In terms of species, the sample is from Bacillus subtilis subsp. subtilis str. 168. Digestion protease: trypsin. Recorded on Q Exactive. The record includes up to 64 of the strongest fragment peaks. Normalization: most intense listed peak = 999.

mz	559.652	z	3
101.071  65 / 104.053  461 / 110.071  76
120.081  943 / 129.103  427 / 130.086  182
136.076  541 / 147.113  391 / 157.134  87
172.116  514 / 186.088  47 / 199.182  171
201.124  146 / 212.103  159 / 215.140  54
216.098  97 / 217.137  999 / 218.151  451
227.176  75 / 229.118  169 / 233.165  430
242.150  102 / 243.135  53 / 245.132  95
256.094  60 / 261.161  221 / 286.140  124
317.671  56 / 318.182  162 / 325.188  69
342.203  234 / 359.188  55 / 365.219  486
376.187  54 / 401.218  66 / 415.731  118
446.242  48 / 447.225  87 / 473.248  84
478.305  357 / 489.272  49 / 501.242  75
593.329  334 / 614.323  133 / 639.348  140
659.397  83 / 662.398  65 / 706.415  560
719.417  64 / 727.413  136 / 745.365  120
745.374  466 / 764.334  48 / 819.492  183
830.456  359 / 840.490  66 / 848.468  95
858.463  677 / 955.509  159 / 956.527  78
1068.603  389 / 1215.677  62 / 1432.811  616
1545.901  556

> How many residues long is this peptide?
The peptide has 14 residues.

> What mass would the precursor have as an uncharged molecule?
Taking the proton mass 1.00728 off the m/z and then multiplying by 3 gives 1675.934 Da.

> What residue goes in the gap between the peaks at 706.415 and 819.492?
The distance between the peaks is 113.077, which fits the residue mass of leucine or isoleucine (L/I), 113.084.

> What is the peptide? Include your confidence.
MIDRTQLILDIFAK
Reliability: 99%

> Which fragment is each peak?
101.071: Q immonium, 104.053: M immonium, 120.081: F immonium, 129.103: y1-H2O, 130.086: y1-NH3, 147.113: y1, 199.182: int(LI-CO), 201.124: y2-NH3, 217.137: a2, 218.151: y2, 227.176: int(LI), 229.118: int(ID), 233.165: int(IF-CO), 242.150: int(QL), 245.132: b2, 261.161: int(IF), 342.203: int(ILD), 365.219: y3, 376.187: int(DIF), 447.225: int(DIFA), 478.305: y4, 489.272: int(LDIF), 501.242: int(DRTQ), 593.329: y5, 659.397: y11++, 706.415: y6, 745.365: b6, 819.492: y7, 830.456: a7, 858.463: b7, 1432.811: y12, 1545.901: y13

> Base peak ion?
The annotation at m/z 217.137 is a2, which stands for the first 2 residues (MI), charge 1+, minus CO.

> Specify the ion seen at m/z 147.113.
The identity of the m/z 147.113 peak is y1: the last residue (K), charge 1+.